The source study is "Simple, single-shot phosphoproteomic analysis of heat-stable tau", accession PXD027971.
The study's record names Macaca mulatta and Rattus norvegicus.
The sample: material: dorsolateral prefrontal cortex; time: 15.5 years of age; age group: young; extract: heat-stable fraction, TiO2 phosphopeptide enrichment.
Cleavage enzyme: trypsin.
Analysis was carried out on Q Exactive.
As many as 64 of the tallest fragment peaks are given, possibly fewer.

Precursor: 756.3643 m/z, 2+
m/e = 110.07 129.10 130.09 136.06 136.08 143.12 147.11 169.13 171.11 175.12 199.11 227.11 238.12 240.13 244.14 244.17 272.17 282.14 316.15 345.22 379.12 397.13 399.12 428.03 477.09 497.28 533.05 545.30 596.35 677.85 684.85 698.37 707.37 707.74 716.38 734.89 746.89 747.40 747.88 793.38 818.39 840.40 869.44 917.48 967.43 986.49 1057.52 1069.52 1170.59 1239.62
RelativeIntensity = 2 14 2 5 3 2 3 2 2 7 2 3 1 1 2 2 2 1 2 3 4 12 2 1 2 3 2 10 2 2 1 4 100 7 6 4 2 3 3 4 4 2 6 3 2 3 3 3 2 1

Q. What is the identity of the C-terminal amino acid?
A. Residue: arginine (R).

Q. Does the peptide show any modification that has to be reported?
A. Yes. What should be reported: phosphorylation on S5.

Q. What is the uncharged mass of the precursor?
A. The calculation (m/z − 1.00728) × 2 returns 1510.714 Da.

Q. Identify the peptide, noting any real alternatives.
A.
  SRLAS[Phospho]VSADAEVAR - 0.99

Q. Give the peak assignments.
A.
143.12 → int(VA-CO)
171.11 → int(VA)
175.12 → y1
227.11 → b2-NH3
244.14 → b2
345.22 → y3
497.28 → b5-H3PO4
545.30 → y5
596.35 → b6-H3PO4
707.37 → precursor-H3PO4^2
818.39 → y8
869.44 → b9-H3PO4
917.48 → y9
967.43 → b9
986.49 → y10-H3PO4
1057.52 → y11-H3PO4
1069.52 → b11-H3PO4
1170.59 → y12-H3PO4
1239.62 → b13-H3PO4

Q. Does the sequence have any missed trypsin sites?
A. Yes; the enzyme missed 1, after R2.

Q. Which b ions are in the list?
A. b2 and b9.